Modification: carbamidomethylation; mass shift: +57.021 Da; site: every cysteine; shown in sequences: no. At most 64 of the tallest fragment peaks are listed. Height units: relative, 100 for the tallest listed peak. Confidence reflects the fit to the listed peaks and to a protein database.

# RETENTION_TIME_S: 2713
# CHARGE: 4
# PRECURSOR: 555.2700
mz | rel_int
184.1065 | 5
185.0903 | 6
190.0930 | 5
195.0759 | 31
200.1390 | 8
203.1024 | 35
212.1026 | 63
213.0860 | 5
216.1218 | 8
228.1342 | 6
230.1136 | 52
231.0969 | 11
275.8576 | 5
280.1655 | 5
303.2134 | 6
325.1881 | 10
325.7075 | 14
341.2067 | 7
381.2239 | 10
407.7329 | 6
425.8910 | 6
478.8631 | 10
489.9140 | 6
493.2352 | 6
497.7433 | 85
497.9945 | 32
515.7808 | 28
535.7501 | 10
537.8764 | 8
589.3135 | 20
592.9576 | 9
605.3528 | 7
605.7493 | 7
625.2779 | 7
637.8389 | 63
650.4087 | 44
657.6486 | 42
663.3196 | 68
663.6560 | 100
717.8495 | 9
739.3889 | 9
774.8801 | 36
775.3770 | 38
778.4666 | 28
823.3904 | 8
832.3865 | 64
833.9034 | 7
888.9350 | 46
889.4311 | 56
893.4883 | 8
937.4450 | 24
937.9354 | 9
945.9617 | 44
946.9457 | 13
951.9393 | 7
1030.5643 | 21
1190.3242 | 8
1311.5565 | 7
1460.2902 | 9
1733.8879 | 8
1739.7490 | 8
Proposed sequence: TQPNLDNCPFHDQPHLKR as its M+1 isotope
Confidence: 90%
Runners-up: none
Formula: C95H145N31O29S | Monoisotopic mass: 2216.0545 Da | Explained intensity: 76% | Cleavages seen: 13 of 17 | Source protein: Cystatin-C (CST3, P01034) | Precursor neutral mass: 2217.051 Da (M+1 peak) | Residues whose order the peaks leave open: T1-Q2, P14-L16, K17-R18
Annotated peaks: 303.2134 is y2; 650.4087 is y5; 325.7075 is y5^2; 778.4666 is y6; 893.4883 is y7; 1030.5643 is y8; 515.7808 is y8^2; 589.3135 is y9^2; 637.8389 is y10^2; 717.8495 is y11^2; 774.8801 is y12^2; 832.3865 is y13^2; 888.9350 is y14^2; 592.9576 is y14^3; 945.9617 is y15^2; 663.3196 is y16^3; 497.7433 is y16^4; 230.1136 is b2; 200.1390 is y3-NH3^2; 381.2239 is y6-NH3^2; 823.3904 is y13-H2O^2; 937.4450 is y15-NH3^2; 212.1026 is b2-H2O; 213.0860 is b2-NH3; 228.1342 is NL internal; 325.1881 is PNL internal; 497.9945 is y16^4 13C; 663.6560 is y16^3 13C; 775.3770 is y12^2 13C; 889.4311 is y14^2 13C

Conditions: organism=Homo sapiens. Sample details: material: cerebrospinal fluid microvesicles. The proteins underwent trypsin digestion. Ions fragmented via HCD.